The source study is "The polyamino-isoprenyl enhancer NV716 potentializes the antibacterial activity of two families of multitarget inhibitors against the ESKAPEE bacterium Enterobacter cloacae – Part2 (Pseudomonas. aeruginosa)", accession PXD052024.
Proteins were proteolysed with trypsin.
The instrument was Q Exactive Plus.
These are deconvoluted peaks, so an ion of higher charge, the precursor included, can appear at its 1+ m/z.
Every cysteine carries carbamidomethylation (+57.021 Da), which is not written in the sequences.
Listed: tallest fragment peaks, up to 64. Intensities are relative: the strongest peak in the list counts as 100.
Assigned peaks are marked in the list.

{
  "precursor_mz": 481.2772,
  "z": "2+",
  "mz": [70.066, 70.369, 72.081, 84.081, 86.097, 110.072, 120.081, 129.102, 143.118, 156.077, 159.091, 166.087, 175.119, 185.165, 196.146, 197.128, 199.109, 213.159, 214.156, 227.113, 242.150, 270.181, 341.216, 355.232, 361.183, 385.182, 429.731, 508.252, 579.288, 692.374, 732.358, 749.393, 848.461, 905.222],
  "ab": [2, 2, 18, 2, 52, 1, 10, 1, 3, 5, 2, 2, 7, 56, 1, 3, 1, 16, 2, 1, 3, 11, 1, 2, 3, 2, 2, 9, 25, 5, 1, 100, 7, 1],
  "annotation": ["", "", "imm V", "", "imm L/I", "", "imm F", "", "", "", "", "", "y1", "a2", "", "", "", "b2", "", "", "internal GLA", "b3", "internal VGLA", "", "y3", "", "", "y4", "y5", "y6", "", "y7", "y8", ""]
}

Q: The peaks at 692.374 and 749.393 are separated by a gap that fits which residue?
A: Gap: 57.019 | Match: glycine (G) | Residue mass: 57.021

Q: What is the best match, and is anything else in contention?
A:
1. LVGLAFGER | 0.99

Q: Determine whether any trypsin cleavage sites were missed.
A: No site was missed.

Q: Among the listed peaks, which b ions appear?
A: b2 and b3.